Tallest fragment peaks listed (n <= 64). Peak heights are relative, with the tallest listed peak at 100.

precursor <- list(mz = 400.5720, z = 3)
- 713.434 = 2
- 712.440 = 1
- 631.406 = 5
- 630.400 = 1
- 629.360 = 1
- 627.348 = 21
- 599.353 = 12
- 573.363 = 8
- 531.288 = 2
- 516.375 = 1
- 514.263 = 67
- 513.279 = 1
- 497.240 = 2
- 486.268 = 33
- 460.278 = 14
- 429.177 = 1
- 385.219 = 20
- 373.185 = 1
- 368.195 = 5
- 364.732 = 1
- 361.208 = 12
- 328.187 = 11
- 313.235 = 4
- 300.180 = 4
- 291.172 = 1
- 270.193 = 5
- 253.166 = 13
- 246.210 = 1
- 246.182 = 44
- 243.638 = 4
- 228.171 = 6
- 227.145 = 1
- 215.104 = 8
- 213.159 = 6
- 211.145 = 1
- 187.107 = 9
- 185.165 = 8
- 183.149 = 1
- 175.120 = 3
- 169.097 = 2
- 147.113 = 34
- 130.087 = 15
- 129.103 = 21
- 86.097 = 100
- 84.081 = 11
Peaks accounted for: 147.113 = y1 | 246.182 = y2 | 361.208 = y3 | 460.278 = y4 | 573.363 = y5 | 270.193 = b2 | 385.219 = b3 | 514.263 = b4 | 627.348 = b5 | 129.103 = y1-H2O | 130.087 = y1-NH3 | 228.171 = y2-H2O | 253.166 = b2-NH3 | 368.195 = b3-NH3 | 497.240 = b4-NH3 | 486.268 = a4 | 599.353 = a5 | 185.165 = internal-IV-CO | 187.107 = internal-VD-CO | 213.159 = internal-IV | 215.104 = internal-VD | 328.187 = internal-IVD | 84.081 = imm K-NH3 | 86.097 = imm L/I
First choice: IRDEIIVDVK
Certainty: very high, 99%
Mods: none
Elemental formula: C53H94N14O17
Mass error: +1.7 ppm
Backbone bonds with an ion: 8 of 9
Order not fixed by the main ion series: I1-R2

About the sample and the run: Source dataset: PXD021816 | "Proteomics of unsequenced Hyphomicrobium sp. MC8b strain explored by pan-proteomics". organism=Hyphomicrobium sp. MC8b. Sample details: strain: MC8b; material: cells; medium: mineral minimal medium; time: exponential phase; genome: PRJEB40967. Cleaved with trypsin. Spectrometer: Q Exactive HF.